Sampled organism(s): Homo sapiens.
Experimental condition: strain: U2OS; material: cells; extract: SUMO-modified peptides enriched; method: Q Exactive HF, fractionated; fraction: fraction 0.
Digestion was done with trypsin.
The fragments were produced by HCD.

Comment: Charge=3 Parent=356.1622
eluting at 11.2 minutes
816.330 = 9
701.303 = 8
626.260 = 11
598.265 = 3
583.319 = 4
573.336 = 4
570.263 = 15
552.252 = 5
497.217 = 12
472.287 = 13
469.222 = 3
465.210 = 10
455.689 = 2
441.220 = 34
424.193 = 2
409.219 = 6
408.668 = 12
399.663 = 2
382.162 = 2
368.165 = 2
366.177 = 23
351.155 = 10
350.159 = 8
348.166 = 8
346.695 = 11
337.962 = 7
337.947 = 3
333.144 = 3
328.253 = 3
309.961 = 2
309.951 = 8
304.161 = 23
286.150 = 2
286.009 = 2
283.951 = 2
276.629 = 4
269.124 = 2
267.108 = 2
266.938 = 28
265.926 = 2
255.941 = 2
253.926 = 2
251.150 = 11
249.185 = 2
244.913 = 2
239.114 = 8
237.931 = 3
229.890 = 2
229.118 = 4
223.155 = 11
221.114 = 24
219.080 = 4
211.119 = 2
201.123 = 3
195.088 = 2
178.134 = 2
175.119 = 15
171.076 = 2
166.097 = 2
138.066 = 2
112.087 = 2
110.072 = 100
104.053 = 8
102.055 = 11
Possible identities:
1) HLDMEHER, 99%
Theoretical neutral mass: 1065.4662 Da
Intensity explained: 75%
Protein: Myb/SANT-like DNA-binding domain-containing protein 4 (MSANTD4, Q8NCY6)
Observed mass: 1065.465 Da
Assigned peaks: y(1) at 175.12, y(2) at 304.16, y(3) at 441.22, y(3) 2+ at 221.11, y(4) at 570.26, y(5) at 701.30, y(5) 2+ at 351.16, y(6) at 816.33, y(6) 2+ at 408.67, y(7) 2+ at 465.21, b(2) at 251.15, b(3) at 366.18, b(4) at 497.22, b(5) at 626.26, b(6) 2+ at 382.16, y(2)-H2O at 286.15, y(3)-NH3 at 424.19, y(4)-H2O at 552.25, y(4)-H2O 2+ at 276.63, y(6)-H2O 2+ at 399.66, b(3)-H2O at 348.17, a(2) at 223.16, a(4) at 469.22, a(5) at 598.27, precursor-H2O 3+ at 350.16, int LD-CO at 201.12, int LD at 229.12, int EH-CO at 239.11, int EH at 267.11, imm. E at 102.06, imm. M at 104.05, imm. H at 110.07, imm. R-NH3 at 112.09